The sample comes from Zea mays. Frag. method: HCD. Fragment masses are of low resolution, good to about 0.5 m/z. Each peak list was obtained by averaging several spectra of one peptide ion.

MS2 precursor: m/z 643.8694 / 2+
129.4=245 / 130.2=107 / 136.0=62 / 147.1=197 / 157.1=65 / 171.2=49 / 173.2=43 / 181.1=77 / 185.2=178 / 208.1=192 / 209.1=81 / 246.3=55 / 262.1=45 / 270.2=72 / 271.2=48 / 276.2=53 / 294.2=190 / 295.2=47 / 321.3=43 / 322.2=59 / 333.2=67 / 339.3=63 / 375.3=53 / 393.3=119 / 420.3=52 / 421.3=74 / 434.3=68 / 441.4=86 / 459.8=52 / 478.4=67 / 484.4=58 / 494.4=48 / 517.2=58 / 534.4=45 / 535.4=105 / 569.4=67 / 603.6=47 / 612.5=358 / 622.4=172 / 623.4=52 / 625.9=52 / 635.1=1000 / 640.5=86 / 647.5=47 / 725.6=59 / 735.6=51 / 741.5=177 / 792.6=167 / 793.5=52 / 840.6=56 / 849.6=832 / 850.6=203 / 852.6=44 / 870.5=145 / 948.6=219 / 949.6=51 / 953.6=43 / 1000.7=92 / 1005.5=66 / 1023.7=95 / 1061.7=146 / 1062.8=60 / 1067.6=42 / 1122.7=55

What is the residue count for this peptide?
Number of residues: 13.

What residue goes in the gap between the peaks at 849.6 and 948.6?
That is a gap of 99.0, so it matches valine (V) (residue mass 99.1).

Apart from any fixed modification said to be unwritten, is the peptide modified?
No reportable modification.

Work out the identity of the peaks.
y1 = 147.1 | y2 = 246.3 | y3 = 333.2 | y4 = 434.3 | y5 = 535.4 | y6 = 622.4 | y8 = 792.6 | y9 = 849.6 | y10 = 948.6 | y11 = 1061.7 | b3 = 339.3 | y1-NH3 = 130.2 | b2-H2O = 208.1 | b3-H2O = 321.3 | b3-NH3 = 322.2 | b4-H2O = 420.3 | b4-NH3 = 421.3 | b5-NH3 = 478.4 | b6-H2O = 534.4 | b7-H2O = 647.5 | b11-H2O = 1023.7 | b12-H2O = 1122.7 | parent-H2O++ = 635.1 | y6 M+1 = 623.4 | y8 M+1 = 793.5 | y9 M+1 = 850.6 | y10 M+1 = 949.6 | y11 M+1 = 1062.8

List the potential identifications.
QPIVGGISTTSVK
Estimated confidence: 0.99

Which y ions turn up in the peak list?
y1, y2, y3, y4, y5, y6, y8, y9, y10 and y11.

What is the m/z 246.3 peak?
What appears at m/z 246.3 is y2, namely the last 2 residues (VK), charge 1+.